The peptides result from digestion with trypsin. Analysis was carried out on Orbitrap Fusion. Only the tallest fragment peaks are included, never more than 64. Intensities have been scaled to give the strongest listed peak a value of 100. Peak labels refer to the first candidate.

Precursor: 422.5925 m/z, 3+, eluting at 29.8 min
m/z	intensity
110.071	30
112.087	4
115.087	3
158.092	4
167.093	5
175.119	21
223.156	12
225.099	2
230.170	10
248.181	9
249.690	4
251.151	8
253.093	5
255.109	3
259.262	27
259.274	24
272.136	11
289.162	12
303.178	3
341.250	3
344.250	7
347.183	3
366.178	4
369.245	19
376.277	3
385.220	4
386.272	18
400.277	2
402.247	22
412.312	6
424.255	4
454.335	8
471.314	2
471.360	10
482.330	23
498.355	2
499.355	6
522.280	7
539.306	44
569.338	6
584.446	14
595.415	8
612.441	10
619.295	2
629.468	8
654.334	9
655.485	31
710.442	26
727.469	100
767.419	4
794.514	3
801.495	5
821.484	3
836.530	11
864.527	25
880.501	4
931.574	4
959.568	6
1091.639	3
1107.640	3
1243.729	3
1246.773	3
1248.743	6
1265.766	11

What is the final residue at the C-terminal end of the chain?
Residue: arginine (R).

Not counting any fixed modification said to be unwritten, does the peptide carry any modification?
Yep: a TMT 6/10/11-plex tag on the N-terminus.

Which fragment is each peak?
  110.071 imm. H
  112.087 imm. R-NH3
  158.092 y1-NH3
  175.119 y1
  223.156 int. HI-CO
  225.099 int. DH-CO
  230.170 intact tag
  251.151 int. HI
  253.093 int. DH
  272.136 y2-NH3
  289.162 y2
  366.178 int. LDH
  385.220 y3-NH3
  386.272 b1
  402.247 y3
  424.255 b5-NH3++
  471.360 a2
  482.330 b2-NH3
  499.355 b2
  522.280 y4-NH3
  539.306 y4
  584.446 a3
  595.415 b3-NH3
  612.441 b3
  654.334 y5
  710.442 b4-NH3
  727.469 b4
  767.419 y6
  836.530 a5
  864.527 b5
  880.501 y7
  1265.766 precursor

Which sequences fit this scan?
[TMT6plex]-RLLDHINR
Reliability: very strong, 99%

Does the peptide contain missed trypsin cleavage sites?
1 in total, after R1.

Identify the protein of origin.
DEAD-box ATP-dependent RNA helicase CshA (cshA, P96614), residues 131 to 138.

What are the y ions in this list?
y1, y2, y3, y4, y5, y6 and y7.